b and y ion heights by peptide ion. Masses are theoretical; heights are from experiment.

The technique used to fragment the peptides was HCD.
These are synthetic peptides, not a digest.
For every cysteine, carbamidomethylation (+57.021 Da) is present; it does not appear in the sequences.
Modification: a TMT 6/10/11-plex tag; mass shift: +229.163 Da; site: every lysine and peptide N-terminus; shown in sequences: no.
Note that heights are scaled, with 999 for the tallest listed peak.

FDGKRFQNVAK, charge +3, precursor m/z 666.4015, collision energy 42
376.2757	999	y1
377.2386	230	b1
447.3128	619	y2
492.2656	909	b2
531.8267	160	b5(2+)
546.3813	220	y3
549.2870	50	b3
605.3608	90	b6(2+)
660.4242	380	y4
669.3901	110	b7(2+)
726.4116	280	b8(2+)
753.4695	719	y9(2+)
775.9458	140	b9(2+)
788.4828	170	y5
810.9829	70	y10(2+)
811.4644	180	b10(2+)
935.5512	210	y6

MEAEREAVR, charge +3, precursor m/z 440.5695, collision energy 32
175.1190	999	y1
274.1874	74	y2
315.6877	278	y5(2+)
345.2245	259	y3
361.2107	111	b1
415.7276	444	y7(2+)
423.7207	130	b5(2+)
474.2671	296	y4
480.2489	111	y8(2+)
488.2420	185	b6(2+)
490.2533	389	b2
523.7606	426	b7(2+)
561.2904	278	b3
690.3330	148	b4

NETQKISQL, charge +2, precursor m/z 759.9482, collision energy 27
260.1605	30	y2
344.2131	150	b1
347.1925	30	y3
473.2557	290	b2
530.3136	280	b5(2+)
574.3034	70	b3
586.8556	739	b6(2+)
630.3716	410	b7(2+)
694.4009	999	b8(2+)
702.3620	80	b4
817.5345	80	y5
945.5930	40	y6
1046.6407	90	y7
1172.7040	30	b6
1175.6833	40	y8
1259.7360	30	b7

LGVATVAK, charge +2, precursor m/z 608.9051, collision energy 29
343.2543	649	b1
376.2757	559	y1
400.2757	370	b2
447.3128	490	y2
499.3441	819	b3
546.3813	290	y3
570.3813	559	b4
647.4290	559	y4
671.4290	300	b5
718.4661	999	y5
770.4974	300	b6
817.5345	230	y6
841.5345	300	b7
874.5559	929	y7

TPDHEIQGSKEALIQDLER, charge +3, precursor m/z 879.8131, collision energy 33
175.1190	785	y1
304.1616	71	y2
331.2179	880	b1
340.6819	262	b4(2+)
405.2032	333	b5(2+)
417.2456	975	y3
461.7452	95	b6(2+)
525.7745	71	b7(2+)
532.2725	143	y4
543.2976	999	b3
554.2852	48	b8(2+)
660.3311	143	y5
680.3565	190	b4
722.4221	95	y10(2+)
765.9381	71	y11(2+)
773.4152	214	y6
776.4302	95	b10(2+)
794.4488	166	y12(2+)
809.3991	285	b5
840.9515	119	b11(2+)
858.4781	214	y13(2+)
876.4700	190	b12(2+)
886.4993	119	y7
915.0201	238	y14(2+)
922.4832	95	b6
933.0121	119	b13(2+)
957.5364	333	y8
979.5414	143	y15(2+)
989.5541	71	b14(2+)
1048.0709	404	y16(2+)
1050.5417	95	b7
1086.5790	166	y9
1105.5844	71	y17(2+)
1107.5632	71	b8
1111.0969	166	b16(2+)
1154.1107	333	y18(2+)
1167.6389	48	b17(2+)
1232.1602	119	b18(2+)
1443.8369	48	y10
1530.8689	48	y11
1587.8904	190	y12
1715.9490	48	y13
1829.0330	71	y14

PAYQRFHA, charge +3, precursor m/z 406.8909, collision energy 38
227.1139	180	y2
374.1823	50	y3
398.2601	120	b2
423.2452	999	b5(2+)
496.7794	100	b6(2+)
530.2834	70	y4
561.3234	240	b3
565.3088	30	b7(2+)
658.3420	110	y5
689.3820	100	b4
821.4053	80	y6

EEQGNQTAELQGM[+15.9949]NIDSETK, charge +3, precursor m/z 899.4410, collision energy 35
359.2128	140	b1
376.2757	539	y1
477.3234	400	y2
488.2554	210	b2
606.3660	150	y3
616.3140	340	b3
673.3354	200	b4
693.3980	679	y4
787.3784	300	b5
808.4250	999	y5
915.4370	340	b6
921.5090	280	y6
1016.4846	310	b7
1035.5520	270	y7
1087.5217	350	b8
1182.5874	80	y8
1216.5643	709	b9
1239.6089	210	y9
1329.6484	250	b10
1367.6674	90	y10
1457.7069	110	b11

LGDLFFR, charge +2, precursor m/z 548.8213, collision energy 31
175.1190	390	y1
322.1874	40	y2
343.2543	110	b1
400.2757	20	b2
469.2558	30	y3
515.3027	999	b3
582.3398	899	y4
628.3867	340	b4
754.3882	180	y6
775.4551	549	b5
922.5236	200	b6

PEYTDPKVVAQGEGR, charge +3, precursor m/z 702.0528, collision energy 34
175.1190	29	y1
232.1404	114	y2
418.2045	14	y4
456.2656	57	b2
617.3002	29	y6
619.3289	29	b3
635.3774	999	y10(2+)
645.3607	29	b7(2+)
694.8950	29	b8(2+)
716.3686	29	y7
720.3766	14	b4
744.4291	29	b9(2+)
815.4370	14	y8
835.4035	400	b5
965.5198	14	b14(2+)